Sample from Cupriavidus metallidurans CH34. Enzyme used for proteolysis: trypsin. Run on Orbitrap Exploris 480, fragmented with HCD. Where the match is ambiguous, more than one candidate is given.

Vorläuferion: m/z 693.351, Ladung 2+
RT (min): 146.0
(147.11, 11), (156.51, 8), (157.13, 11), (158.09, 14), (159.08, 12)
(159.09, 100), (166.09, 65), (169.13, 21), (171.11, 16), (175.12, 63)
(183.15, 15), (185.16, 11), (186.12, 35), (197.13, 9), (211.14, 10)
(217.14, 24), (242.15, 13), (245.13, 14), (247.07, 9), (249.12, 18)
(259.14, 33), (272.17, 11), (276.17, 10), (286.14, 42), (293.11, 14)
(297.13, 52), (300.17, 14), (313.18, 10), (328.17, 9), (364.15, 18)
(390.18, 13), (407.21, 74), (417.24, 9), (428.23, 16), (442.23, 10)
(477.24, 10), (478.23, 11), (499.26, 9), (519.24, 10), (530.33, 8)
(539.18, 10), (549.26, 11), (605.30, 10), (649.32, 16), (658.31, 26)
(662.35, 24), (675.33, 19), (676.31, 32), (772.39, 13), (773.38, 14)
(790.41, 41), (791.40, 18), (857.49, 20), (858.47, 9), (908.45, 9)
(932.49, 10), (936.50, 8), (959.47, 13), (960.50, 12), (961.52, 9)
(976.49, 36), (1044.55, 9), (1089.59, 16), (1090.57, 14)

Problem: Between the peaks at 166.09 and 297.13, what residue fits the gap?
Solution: The step is 131.04; methionine (M) has residue mass 131.04 and matches it.

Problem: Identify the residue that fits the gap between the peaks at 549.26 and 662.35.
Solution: Taking the difference yields 113.09, in agreement with leucine or isoleucine (L/I), residue mass 113.08.

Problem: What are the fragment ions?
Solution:
imm(W) 159.09
y1 166.09
y2 297.13
b7 790.41
b8 976.49
b2 186.12
b6 662.35
int YEA 364.15
b9 1089.59
int LQW 428.23
b7-NH3 773.38
b7-H2O 772.39
b8-NH3 959.47
b4 478.23
b5 549.26
int EALQ 442.23
int ALQ 313.18
int ALQW 499.26

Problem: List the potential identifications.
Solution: GKYEALQWLMF
Reliability: 99%

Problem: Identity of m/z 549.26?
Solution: mz=549.26; ion=b5; description=the first 5 residues (GKYEA), charge 1+